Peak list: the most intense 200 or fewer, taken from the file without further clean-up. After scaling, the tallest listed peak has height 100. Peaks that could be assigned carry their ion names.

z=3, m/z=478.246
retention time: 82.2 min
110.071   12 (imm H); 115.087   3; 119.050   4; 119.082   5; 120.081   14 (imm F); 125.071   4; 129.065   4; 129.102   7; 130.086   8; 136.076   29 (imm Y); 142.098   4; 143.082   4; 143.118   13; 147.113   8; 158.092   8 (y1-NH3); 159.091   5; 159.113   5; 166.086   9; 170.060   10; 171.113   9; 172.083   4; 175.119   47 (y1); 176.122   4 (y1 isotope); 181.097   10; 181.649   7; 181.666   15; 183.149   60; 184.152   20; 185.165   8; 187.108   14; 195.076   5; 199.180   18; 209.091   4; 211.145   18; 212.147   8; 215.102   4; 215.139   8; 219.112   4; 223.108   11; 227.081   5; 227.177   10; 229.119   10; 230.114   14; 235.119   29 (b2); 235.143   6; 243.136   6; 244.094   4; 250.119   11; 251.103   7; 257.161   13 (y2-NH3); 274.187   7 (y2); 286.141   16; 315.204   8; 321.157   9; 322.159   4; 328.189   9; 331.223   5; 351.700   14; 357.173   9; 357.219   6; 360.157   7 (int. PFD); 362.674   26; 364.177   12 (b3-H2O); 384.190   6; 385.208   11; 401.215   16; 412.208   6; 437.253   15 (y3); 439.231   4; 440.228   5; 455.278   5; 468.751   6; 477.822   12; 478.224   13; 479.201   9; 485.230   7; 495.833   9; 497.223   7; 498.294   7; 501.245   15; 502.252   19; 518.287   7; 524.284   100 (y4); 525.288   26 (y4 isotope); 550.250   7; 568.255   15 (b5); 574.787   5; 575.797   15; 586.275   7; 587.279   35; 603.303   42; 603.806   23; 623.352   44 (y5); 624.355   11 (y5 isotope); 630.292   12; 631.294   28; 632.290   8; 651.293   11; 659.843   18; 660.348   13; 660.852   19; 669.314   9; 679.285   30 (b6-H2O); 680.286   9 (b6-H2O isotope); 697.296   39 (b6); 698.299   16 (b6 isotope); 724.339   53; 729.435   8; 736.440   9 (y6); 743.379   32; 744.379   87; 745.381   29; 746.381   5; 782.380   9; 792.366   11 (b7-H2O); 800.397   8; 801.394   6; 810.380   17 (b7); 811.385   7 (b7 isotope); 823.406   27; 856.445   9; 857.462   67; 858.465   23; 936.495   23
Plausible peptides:
* HPFDAELVSYVR | 99%
Elemental formula: C66H97N17O19 | Matched intensity: 29% | Cleavages seen: 8 of 11 | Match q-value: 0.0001 | Protein match: ESX-5 secretion system protein EccA5 (eccA5, P9WPI1) | Residues whose order the peaks leave open: H1-P2, F3-A5
Apparently also in the isolation window: LGLDVLVHGEPER (3+, m/z 478.60): b2 171.113, y3 401.215, b5 498.294, y5 587.279, y6 724.339, y7 823.406, y8 936.495

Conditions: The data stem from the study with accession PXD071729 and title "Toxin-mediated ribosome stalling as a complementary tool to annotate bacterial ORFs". Material from Mycobacterium tuberculosis H37Rv was analysed. For digestion, trypsin was used. The measurements were made on Orbitrap Eclipse.